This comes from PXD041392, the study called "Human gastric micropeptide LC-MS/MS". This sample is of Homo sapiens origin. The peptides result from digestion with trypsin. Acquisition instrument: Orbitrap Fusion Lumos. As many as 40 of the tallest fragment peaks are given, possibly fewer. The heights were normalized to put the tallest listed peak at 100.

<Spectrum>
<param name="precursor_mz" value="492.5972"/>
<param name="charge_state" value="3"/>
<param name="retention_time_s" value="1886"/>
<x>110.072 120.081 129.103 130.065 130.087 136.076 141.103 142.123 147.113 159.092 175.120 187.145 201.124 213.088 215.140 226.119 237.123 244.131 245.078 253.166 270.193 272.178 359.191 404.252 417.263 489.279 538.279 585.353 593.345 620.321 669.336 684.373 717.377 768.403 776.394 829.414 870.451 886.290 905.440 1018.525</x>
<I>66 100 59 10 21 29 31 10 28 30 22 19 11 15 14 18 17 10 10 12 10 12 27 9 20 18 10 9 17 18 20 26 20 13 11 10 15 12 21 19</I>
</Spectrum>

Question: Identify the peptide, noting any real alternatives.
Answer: LTGSVLEDAWKEK - 0.99

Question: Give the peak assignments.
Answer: y1-18 129.103, y1-17 130.087, y1 147.113, imm W 159.092, a2 187.145, b2 215.140, internal GSV-18 226.119, internal GSV 244.131, b4 359.191, y3 404.252, y6 776.394, y7 905.440, y8 1018.525

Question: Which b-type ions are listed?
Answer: b2 and b4.

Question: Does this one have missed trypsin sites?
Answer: The missed-cleavage count is 1, with no cut after K11.

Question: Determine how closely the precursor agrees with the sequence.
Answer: That is an error of +2.0 ppm, since the calculated m/z is 492.5962.

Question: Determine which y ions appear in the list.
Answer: y1, y3, y6, y7 and y8.